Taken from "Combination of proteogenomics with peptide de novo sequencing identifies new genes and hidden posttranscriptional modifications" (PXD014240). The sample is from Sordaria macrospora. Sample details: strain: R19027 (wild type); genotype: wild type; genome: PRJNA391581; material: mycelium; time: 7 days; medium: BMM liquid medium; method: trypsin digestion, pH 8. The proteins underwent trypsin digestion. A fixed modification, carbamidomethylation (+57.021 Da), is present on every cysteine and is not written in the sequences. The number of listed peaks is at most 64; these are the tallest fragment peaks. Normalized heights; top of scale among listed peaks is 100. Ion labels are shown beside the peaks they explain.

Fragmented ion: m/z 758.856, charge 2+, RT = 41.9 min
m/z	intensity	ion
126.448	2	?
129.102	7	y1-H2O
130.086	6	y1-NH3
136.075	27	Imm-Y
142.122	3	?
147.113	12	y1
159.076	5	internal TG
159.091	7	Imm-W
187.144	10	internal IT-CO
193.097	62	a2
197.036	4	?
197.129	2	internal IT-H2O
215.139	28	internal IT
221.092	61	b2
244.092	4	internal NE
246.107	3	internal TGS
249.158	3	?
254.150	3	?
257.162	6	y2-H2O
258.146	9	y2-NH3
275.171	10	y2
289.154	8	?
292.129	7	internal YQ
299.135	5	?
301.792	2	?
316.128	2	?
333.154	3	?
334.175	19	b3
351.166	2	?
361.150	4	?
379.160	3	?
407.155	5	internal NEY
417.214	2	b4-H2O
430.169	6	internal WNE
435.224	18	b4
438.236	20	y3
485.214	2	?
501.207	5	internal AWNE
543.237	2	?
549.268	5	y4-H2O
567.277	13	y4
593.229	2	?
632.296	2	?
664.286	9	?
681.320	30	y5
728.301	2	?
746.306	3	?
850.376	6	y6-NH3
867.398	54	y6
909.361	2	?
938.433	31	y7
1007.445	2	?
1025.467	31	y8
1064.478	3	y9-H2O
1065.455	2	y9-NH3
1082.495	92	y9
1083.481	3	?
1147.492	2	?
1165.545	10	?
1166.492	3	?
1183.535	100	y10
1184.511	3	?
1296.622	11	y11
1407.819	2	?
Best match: GYITGSAWNEYQK
Assignment confidence: 0.99
Modifications: none
Cleavages seen: 11 of 12
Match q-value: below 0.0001
Protein match: Phosphoribosylaminoimidazole-succinocarboxamide synthase (SMACR_02892, A0A8S8ZIL8)
Order not fixed by the main ion series: G1-Y2